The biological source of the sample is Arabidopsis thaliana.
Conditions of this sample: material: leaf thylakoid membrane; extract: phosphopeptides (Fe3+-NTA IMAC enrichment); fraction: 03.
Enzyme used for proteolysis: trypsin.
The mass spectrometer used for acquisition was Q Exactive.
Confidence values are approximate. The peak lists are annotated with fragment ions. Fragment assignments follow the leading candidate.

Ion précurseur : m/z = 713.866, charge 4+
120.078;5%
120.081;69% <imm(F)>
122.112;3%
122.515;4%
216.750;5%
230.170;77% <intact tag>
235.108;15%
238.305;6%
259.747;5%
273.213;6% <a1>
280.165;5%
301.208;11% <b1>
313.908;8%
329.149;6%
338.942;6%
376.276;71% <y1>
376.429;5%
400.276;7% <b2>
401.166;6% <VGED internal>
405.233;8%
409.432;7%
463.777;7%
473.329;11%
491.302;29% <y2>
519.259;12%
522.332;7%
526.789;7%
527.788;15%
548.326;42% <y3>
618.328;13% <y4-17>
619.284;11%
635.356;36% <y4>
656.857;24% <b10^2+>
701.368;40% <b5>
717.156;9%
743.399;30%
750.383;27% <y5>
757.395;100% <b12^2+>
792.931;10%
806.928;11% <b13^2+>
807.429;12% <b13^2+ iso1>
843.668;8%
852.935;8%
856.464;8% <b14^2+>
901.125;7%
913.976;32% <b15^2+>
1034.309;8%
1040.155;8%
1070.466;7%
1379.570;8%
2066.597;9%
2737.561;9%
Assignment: [TMT6plex]-AVGEDVIRNESNVVDFEDSGDK[TMT6plex]
How sure: secure, 99%
Molecular formula: C115[13C]8H196N30[15N]2O45; Calculated monoisotopic mass: 2851.4241 Da; Share of listed intensity explained: 69%; Bonds covered: 13 of 21; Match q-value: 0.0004; Order not shown by the fragments: G3-D5, V6-E10, S11-N12, F16-E17